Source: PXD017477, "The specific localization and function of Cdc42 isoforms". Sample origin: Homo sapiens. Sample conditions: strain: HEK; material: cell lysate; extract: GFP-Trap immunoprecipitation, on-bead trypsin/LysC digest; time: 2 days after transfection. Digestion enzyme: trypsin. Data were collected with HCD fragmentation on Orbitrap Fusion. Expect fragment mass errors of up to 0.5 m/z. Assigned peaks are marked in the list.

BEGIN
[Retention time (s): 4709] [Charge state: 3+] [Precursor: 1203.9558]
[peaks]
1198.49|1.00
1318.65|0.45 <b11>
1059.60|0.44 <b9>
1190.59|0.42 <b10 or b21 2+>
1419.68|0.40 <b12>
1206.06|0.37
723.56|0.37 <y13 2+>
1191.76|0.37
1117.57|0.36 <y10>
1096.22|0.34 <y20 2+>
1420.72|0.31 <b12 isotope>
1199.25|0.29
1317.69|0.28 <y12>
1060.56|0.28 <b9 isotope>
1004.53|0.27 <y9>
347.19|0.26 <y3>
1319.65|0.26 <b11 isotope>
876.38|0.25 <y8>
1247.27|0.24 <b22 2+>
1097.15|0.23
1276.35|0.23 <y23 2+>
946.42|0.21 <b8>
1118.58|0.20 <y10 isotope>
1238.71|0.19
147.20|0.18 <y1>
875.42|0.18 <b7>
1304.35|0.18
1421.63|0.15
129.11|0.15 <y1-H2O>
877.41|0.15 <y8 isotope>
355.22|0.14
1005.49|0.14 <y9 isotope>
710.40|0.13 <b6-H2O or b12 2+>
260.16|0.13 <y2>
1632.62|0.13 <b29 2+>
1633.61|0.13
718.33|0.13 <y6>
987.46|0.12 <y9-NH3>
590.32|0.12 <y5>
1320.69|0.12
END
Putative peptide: LVTREEFAIMQTPAGELYDKSIIQSAQQDSIK
How sure: 99%
Modifications: none; Formula: C158H257N41O53S; Monoisotopic mass: 3608.8396 Da; Mass error: +1.6 ppm; Explained intensity: 69%; Bonds covered: 15 of 31; Source protein: Stalled ribosome sensor GCN1 (GCN1, Q92616); Residues: 757-788; Protein's organism: Homo sapiens; Stretches of unproven order: L1-F7, M10-Q11, P13-D19, S21-I22, S25-A26, Q28-D29